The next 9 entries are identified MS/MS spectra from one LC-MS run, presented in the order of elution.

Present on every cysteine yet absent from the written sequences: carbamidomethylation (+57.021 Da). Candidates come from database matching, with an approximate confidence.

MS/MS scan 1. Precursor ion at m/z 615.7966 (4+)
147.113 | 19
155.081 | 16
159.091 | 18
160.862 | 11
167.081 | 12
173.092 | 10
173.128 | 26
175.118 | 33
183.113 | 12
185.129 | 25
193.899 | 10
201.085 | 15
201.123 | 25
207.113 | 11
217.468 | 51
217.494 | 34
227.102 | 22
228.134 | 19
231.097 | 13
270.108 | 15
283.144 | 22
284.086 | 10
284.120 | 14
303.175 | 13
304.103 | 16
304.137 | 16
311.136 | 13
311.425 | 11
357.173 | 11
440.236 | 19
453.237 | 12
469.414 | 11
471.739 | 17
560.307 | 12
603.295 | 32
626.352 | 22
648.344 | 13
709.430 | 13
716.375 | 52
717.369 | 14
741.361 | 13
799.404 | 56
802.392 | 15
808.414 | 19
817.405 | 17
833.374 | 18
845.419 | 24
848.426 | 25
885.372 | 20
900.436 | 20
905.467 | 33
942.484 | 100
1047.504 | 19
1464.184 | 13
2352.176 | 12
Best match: IRTTEDTTEAEGDVPELYHQR (very likely, 90%)
Mods: none
Precursor mass error: +0.3 ppm
Cleavages seen: 9 of 20
From protein: KIF-binding protein (KIFBP, Q3SYS9)
Location: 286-306
Observed mass: 2459.157 Da
Fragment ions: y1 175.12, b4-NH3^2 228.13, y2 303.18, y3 440.24, y7^2 471.74, y4 603.30, y5 716.38, b7-H2O 799.40, b7 817.41, y6 845.42, b8-H2O 900.44, y7 942.48, b9 1047.50

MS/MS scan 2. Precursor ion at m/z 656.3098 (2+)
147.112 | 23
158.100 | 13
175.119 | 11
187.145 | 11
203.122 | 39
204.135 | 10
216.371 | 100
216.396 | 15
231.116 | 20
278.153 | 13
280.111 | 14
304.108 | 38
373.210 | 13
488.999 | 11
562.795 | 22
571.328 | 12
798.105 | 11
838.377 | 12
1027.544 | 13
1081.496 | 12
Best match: MVATALCGTEMK (very likely, 90%)
Mods: only the fixed ones
Precursor mass error: +1.4 ppm
Cleavages seen: 4 of 11
From protein: Alcohol dehydrogenase 6 (class V) (ADH6, A0ABI0P400)
Location: 41-52
Observed mass: 1310.605 Da
Fragment ions: y1 147.11, a2 203.12, b2 231.12, y2 278.15, y7 838.38, y10 1081.50

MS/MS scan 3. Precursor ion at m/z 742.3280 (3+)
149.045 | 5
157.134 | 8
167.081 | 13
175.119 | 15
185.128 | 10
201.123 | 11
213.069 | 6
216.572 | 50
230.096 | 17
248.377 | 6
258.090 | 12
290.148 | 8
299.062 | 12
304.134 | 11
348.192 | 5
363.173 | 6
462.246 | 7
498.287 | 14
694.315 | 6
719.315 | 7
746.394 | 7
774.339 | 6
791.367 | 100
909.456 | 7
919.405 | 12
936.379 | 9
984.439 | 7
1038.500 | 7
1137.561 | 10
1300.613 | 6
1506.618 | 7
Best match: CPPGAHVCGPCLQPFQEDR (very likely, 90%)
Mods: only the fixed ones
Precursor mass error: +0.4 ppm
Cleavages seen: 7 of 18
From protein: Neural proliferation, differentiation and control 1 (NPDC1, A0AAA9TY96)
Location: 56-74
Observed mass: 2223.962 Da
Fragment ions: y1 175.12, a2 230.10, b2 258.09, y2 290.15, internal PGAHV 462.25, y5 694.32, b7 719.32, y6-NH3 774.34, y6 791.37, b9 936.38, y17^2 984.44, y12 1506.62

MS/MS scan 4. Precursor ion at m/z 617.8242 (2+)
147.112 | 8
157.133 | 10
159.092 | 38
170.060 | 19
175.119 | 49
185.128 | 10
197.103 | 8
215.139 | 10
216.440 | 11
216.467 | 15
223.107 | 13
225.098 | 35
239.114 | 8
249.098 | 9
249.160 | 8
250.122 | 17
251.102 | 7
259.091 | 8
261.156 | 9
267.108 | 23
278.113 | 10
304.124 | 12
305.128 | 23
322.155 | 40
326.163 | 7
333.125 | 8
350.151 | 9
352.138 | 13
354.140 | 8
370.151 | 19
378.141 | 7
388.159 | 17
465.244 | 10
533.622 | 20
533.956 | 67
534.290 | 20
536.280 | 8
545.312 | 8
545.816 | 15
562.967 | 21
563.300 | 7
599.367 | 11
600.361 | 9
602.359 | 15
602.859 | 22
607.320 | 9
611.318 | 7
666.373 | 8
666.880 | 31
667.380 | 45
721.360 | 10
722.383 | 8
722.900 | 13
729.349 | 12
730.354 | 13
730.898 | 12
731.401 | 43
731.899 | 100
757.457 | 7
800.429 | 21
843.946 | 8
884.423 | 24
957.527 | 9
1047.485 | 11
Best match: NYAESALPTLR (very likely, 90%)
Mods: none
Precursor mass error: -1.2 ppm
Cleavages seen: 3 of 10
From protein: Selenocysteine-specific elongation factor (EEFSEC, A0AAA9TPD5)
Location: 452-462
Observed mass: 1233.634 Da
Fragment ions: y1 175.12, a2 250.12, b2 278.11, y7 757.46, y9 957.53
Probable second peptide in the scan: WYYNAAGFNK (2+, m/z 617.29): y1 147.11, y2 261.16, b2 350.15, y4 465.24, y5 536.28, y6 607.32, y7 721.36, y8 884.42, y9 1047.49

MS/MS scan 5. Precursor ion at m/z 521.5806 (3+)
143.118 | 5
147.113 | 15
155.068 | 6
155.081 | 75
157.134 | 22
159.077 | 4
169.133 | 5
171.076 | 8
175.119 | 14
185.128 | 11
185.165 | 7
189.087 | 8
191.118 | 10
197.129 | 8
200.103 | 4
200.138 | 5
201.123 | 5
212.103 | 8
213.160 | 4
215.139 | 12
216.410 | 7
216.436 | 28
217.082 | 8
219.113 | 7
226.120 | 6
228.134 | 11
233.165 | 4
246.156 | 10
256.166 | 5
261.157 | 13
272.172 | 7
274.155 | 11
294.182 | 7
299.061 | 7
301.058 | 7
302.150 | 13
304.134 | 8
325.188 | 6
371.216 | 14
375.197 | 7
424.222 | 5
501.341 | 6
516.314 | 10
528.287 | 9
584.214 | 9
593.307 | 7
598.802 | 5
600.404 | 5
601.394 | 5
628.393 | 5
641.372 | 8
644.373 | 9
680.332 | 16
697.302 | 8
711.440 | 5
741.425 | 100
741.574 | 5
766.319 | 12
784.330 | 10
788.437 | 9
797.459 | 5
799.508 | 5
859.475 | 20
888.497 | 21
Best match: DMEHALSVSAFNNK (very likely, 90%)
Mods: none
Precursor mass error: +0.3 ppm
Cleavages seen: 8 of 13
From protein: Torsin-1A (TOR1A, A0A3Q1MQM0)
Location: 275-288
Observed mass: 1561.720 Da
Fragment ions: y1 147.11, y2 261.16, y3 375.20, b5 584.21, y5 593.31, y6 680.33, b6 697.30, b7-H2O 766.32, b7 784.33
Probable second peptide in the scan: AIAFLQQPR (2+, m/z 522.30): y1 175.12, b2 185.13, b3 256.17, y2 272.17, y4 528.29, y5 641.37, b6 644.37, y6 788.44, y7 859.48

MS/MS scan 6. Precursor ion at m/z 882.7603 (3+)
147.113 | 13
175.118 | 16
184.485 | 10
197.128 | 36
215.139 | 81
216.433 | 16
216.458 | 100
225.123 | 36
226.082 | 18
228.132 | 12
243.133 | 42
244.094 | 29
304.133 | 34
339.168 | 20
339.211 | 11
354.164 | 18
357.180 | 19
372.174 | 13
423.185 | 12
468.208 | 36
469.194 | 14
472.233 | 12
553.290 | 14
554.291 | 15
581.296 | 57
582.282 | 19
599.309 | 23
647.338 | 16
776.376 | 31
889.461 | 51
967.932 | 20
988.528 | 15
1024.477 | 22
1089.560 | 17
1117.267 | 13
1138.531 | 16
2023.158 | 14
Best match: ELENLLSQEEEENTVLEEENKK (very likely, 90%)
Mods: none
Precursor mass error: +1.3 ppm
Cleavages seen: 10 of 21
From protein: Golgin B1 (GOLGB1, A0AAA9SMB5)
Location: 2422-2443
Observed mass: 2645.259 Da
Fragment ions: y1 147.11, a2 215.14, b2-H2O 225.12, internal EN-H2O 226.08, internal NL 228.13, b2 243.13, internal EN 244.09, b3-H2O 354.16, b3 372.17, b4-H2O 468.21, b4-NH3 469.19, b5-H2O 581.30, b5-NH3 582.28, b5 599.31, y5 647.34, y6 776.38, y7 889.46, y16^2 967.93, y8 988.53, y17^2 1024.48, y9 1089.56

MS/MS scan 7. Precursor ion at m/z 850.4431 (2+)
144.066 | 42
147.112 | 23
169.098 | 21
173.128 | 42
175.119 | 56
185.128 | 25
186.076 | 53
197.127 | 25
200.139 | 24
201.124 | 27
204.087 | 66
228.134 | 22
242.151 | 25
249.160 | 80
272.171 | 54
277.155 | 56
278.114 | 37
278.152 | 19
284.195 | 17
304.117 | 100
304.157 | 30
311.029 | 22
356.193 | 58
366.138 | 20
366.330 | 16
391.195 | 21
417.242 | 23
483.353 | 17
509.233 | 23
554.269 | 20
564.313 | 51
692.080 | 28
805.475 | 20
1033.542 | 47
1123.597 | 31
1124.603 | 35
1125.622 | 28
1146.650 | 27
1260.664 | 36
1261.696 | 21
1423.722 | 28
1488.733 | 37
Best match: YLYNLNNQIFIER (near certain, 99%)
Mods: none
Precursor mass error: -0.8 ppm
Cleavages seen: 8 of 12
From protein: WASH complex subunit 4 (WASHC4, A0A3Q1MJ20)
Location: 797-809
Observed mass: 1698.872 Da
Fragment ions: y1 175.12, a2 249.16, b2 277.16, y2 304.16, internal NQI 356.19, internal LYN 391.20, y3 417.24, b4 554.27, y4 564.31, y8 1033.54, y10 1260.66, y11 1423.72

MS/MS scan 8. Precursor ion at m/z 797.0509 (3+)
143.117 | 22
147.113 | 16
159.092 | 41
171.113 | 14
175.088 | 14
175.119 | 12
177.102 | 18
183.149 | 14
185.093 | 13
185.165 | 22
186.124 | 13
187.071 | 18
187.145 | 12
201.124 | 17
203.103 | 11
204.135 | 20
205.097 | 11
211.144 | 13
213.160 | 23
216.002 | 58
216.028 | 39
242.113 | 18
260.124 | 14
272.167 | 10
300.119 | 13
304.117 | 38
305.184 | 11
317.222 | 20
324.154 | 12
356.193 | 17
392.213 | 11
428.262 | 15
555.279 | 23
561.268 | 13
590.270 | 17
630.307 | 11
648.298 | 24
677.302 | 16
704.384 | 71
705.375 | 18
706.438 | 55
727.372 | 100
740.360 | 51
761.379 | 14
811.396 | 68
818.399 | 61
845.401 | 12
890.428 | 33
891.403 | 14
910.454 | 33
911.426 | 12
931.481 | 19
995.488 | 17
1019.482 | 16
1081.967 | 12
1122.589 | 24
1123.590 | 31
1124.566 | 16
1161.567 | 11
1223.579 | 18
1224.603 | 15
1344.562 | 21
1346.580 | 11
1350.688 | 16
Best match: LPPEPGLPDSYGFEYPSDVGPR (very likely, 90%)
Mods: none
Precursor mass error: +1.5 ppm
Cleavages seen: 9 of 21
From protein: Ribonucleoprotein PTB-binding 1 (RAVER1, A0A3Q1MGH1)
Location: 594-615
Observed mass: 2388.131 Da
Fragment ions: y1 175.12, a2 183.15, b2 211.14, y2 272.17, internal PDS 300.12, internal PPE 324.15, y4 428.26, b7 704.38, y7 727.37, y8 890.43, y16-NH3^2 891.40, y9 1019.48, b12 1223.58

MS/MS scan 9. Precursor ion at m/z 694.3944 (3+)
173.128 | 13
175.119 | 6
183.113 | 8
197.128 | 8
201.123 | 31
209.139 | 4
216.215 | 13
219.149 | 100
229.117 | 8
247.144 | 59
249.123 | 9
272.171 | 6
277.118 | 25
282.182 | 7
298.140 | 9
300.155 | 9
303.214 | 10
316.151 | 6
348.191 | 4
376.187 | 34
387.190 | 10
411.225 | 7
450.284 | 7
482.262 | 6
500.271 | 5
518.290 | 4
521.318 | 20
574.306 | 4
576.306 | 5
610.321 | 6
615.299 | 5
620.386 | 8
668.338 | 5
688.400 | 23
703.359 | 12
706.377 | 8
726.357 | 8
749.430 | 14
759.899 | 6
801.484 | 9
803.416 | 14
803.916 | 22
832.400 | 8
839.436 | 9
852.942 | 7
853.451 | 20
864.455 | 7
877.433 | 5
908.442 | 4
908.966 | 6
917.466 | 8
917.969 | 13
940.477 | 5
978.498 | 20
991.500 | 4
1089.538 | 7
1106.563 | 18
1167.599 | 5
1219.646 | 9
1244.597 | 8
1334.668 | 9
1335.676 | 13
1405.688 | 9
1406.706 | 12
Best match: VRPLNSEGSLNLLGLETIR (very likely, 90%)
Mods: none
Precursor mass error: -1.3 ppm
Cleavages seen: 7 of 18
From protein: Serine/threonine-protein kinase MRCK alpha (CDC42BPA, F1MH45)
Location: 1476-1494
Observed mass: 2080.161 Da
Fragment ions: y1 175.12, y4 518.29, y6 688.40, y7 801.48, b8 853.45, b9 940.48, b11 1167.60

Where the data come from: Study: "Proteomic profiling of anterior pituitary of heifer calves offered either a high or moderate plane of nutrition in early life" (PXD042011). Derived from Bos taurus. Frozen pituitary tissue was bead-homogenised and the protein extracted, then digested with the PreOmics iST kit. Label-free LC-MS/MS used an M-Class UPLC coupled to a Q Exactive HF-X in random order. Proteins were quantified with MaxQuant. Cleaved with trypsin. The method of fragmentation was HCD.